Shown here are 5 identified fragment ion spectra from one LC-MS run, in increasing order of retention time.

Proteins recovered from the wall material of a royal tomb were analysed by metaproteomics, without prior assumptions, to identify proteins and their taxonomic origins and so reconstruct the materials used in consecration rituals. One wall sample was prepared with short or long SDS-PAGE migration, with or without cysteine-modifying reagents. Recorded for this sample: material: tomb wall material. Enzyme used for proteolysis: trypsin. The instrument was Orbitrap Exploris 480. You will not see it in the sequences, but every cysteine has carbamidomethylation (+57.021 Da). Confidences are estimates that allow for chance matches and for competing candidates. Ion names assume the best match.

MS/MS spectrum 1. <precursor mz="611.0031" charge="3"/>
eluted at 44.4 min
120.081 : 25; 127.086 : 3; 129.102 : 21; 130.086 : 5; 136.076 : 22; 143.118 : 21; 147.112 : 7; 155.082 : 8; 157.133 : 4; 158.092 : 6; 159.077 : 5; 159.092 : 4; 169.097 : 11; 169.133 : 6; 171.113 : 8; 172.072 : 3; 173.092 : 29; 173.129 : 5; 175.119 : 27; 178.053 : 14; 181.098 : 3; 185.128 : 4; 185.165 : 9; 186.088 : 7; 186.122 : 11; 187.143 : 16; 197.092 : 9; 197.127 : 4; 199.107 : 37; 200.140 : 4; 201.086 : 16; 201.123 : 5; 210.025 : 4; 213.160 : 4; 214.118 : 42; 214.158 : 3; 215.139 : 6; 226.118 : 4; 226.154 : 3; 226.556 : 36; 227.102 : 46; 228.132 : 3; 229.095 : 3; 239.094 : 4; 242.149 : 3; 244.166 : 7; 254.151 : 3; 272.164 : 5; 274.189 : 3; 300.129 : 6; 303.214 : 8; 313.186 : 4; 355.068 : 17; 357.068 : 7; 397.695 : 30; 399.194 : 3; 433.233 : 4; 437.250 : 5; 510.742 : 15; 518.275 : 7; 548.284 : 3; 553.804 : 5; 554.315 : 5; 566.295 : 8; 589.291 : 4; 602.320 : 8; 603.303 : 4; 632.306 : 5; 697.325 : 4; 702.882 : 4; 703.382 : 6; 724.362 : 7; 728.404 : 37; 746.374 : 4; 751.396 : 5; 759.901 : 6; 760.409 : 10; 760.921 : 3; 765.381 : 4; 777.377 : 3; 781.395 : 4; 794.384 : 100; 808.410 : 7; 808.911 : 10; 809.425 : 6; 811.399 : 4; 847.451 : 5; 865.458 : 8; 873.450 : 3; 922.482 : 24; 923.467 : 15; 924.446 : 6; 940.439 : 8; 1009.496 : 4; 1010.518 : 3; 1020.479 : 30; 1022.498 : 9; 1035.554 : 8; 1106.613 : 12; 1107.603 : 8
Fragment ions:
214.12 → b_2
728.40 → y_8
175.12 → y_1
922.48 → y_10
1106.61 → y_12
186.12 → a_2
760.41 → y_17(2+) M+1
197.09 → b_2-NH3
1035.55 → y_11
865.46 → y_9
518.28 → y_6
186.09 → int. GGA
300.13 → int. NGGA
759.90 → y_17(2+)
158.09 → y_1-NH3
703.38 → y_16(2+) M+1
751.40 → y_17-NH3(2+)
847.45 → y_9-H2O
553.80 → y_12(2+)
313.19 → b_3
702.88 → y_16(2+)
433.23 → y_9(2+)
242.15 → int. GAI
Sequence: VNVNGGAIAIGHPIGASGAR, very likely, 95%
Calculated monoisotopic mass: 1829.9860 Da
Intensity explained: 24%

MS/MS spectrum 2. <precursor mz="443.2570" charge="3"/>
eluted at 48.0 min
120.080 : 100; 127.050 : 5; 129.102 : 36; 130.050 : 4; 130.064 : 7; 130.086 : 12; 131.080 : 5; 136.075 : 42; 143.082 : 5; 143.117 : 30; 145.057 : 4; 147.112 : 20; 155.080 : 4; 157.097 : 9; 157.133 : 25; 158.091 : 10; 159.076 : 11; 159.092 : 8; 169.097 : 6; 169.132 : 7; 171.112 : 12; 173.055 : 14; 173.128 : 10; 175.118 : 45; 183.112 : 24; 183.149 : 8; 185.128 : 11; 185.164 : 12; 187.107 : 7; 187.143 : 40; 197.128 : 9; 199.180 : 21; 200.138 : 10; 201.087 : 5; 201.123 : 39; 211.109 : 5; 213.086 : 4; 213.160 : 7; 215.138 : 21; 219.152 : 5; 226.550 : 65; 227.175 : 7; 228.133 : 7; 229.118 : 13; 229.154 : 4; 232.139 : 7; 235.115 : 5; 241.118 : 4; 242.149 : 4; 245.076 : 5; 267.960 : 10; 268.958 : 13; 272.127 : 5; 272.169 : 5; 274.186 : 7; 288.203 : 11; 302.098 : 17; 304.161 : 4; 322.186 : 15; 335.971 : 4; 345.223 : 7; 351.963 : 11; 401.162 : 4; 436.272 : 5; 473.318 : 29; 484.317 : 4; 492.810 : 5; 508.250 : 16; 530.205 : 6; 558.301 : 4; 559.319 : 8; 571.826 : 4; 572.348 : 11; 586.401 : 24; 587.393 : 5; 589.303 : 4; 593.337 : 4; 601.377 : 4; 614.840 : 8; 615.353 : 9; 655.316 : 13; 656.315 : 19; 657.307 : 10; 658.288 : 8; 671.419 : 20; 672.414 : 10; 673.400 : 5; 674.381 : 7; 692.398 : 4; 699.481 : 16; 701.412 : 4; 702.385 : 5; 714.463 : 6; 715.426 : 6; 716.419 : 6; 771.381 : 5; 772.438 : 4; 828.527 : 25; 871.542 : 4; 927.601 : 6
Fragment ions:
129.10 → a_2
473.32 → y_4
828.53 → y_7
586.40 → y_5
147.11 → y_1
699.48 → y_6
130.09 → y_1-NH3
200.14 → y_3-NH3(2+)
157.10 → b_2
614.84 → y_11(2+)
927.60 → y_8
272.13 → b_3
401.16 → b_4
Sequence: VGDEVEIIGLRK, near certain, 98%
Calculated monoisotopic mass: 1326.7507 Da
Intensity explained: 16%

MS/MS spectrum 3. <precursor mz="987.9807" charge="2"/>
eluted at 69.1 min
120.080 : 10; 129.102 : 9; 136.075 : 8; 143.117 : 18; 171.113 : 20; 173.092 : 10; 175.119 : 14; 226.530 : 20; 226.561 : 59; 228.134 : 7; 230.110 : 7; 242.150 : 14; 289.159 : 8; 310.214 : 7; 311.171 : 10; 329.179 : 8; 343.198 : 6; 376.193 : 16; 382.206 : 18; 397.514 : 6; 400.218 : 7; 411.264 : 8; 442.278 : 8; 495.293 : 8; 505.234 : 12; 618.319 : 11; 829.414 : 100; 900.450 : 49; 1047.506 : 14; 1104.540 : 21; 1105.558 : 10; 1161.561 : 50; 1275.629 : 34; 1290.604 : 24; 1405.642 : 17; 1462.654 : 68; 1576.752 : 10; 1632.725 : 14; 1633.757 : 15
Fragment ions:
829.41 → y_7
1462.65 → y_14
1161.56 → y_11
900.45 → y_8
1290.60 → y_12
1104.54 → y_10
171.11 → b_2
143.12 → a_2
382.21 → b_5-H2O
1405.64 → y_13
376.19 → y_3
175.12 → y_1
242.15 → b_3
505.23 → y_4
618.32 → y_5
120.08 → imm F
173.09 → int. AT
289.16 → y_2
495.29 → b_6-H2O
329.18 → int. TGLG
228.13 → int. NL
400.22 → b_5
343.20 → b_4
Sequence: GLATGLGDEGGFAPNLESNR, near certain, 99%
Calculated monoisotopic mass: 1973.9443 Da
Intensity explained: 68%

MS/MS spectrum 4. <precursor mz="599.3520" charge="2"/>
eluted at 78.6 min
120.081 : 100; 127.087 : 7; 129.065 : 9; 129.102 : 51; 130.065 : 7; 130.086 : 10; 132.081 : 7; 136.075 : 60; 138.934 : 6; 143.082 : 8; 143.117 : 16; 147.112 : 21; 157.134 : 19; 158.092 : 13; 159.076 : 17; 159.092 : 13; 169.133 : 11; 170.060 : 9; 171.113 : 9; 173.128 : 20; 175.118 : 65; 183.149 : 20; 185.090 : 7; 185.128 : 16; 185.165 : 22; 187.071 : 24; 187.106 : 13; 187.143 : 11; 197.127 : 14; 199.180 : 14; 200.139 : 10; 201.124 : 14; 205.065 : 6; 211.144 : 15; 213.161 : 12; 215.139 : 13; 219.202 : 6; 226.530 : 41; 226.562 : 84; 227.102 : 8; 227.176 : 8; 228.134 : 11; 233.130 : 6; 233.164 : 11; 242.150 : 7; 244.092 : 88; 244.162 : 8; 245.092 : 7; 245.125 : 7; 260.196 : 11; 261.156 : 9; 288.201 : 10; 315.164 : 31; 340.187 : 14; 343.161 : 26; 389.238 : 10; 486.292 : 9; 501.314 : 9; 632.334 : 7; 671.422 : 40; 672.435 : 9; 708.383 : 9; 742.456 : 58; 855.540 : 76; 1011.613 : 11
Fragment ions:
244.09 → b_3
855.54 → y_8
175.12 → y_1
742.46 → y_7
671.42 → y_6
315.16 → a_4
343.16 → b_4
187.07 → b_2
159.08 → a_2
158.09 → y_1-NH3
228.13 → int. AGV
288.20 → y_2
501.31 → y_4
242.15 → int. IAG
Sequence: DAGVIAGLNVLR, near certain, 98%
Calculated monoisotopic mass: 1196.6877 Da
Intensity explained: 36%

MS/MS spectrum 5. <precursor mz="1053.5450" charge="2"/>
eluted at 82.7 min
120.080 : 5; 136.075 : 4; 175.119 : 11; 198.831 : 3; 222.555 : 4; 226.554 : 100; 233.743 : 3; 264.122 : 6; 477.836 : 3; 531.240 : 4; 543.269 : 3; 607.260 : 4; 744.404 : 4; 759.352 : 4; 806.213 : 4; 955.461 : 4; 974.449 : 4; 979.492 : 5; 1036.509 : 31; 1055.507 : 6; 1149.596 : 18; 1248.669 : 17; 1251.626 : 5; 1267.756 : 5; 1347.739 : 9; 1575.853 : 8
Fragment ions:
1036.51 → y_12
1149.60 → y_13
1248.67 → y_14
175.12 → y_1
1347.74 → y_15
1575.85 → y_17
979.49 → y_11
759.35 → b_7
531.24 → b_5
136.08 → imm Y
Sequence: TDTNVDLVVLGGGSGGYAAALR, very likely, 90%
Calculated monoisotopic mass: 2105.0753 Da
Intensity explained: 41%